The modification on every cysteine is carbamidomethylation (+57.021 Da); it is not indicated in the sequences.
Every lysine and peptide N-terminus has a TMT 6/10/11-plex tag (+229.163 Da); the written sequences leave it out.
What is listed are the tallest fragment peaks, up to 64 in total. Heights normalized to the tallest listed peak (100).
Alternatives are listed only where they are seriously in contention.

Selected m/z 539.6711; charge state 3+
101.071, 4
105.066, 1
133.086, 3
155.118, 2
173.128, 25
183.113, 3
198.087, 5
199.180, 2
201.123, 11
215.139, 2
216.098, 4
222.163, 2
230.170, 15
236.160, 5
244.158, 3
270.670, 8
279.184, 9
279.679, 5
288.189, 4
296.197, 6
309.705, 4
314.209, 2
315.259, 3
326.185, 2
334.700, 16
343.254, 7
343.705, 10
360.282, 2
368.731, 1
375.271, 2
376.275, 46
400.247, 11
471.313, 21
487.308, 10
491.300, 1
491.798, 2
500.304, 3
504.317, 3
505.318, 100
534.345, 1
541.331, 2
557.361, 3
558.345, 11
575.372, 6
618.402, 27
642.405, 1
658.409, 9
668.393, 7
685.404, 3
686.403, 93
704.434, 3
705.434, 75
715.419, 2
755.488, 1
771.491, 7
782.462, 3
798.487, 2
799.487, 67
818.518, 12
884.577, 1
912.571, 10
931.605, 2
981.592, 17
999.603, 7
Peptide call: LQSQLLSIEK [moderate, 65%]; else LQSQLLSLEK [very weak, 35%]
Assigned peaks, taking the likeliest candidate: Q immonium (101.071) | int. LS-CO (173.128) | int. LS-H2O (183.113) | int. QS-H2O (198.087) | int. LS (201.123) | int. QS (216.098) | intact tag (230.170) | y2-H2O++ (244.158) | int. LLS-H2O (296.197) | y3++ (309.705) | int. LLS (314.209) | a1 (315.259) | b1 (343.254) | y1 (376.275) | b2 (471.313) | y2-H2O (487.308) | y2 (505.318) | b3 (558.345) | y3 (618.402) | a4 (658.409) | b4-H2O (668.393) | b4 (686.403) | y4 (705.434) | a5 (771.491) | b5-NH3 (782.462) | b5 (799.487) | y5 (818.518) | a6 (884.577) | b6 (912.571) | y6 (931.605) | b7-H2O (981.592) | b7 (999.603)

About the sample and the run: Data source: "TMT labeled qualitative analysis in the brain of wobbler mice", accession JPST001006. Species: Mus musculus. Recorded for this sample: material: brain; tmt mix: wobbler and wild type; fraction: 5. Digestion was done with trypsin. Which instrument? Q Exactive.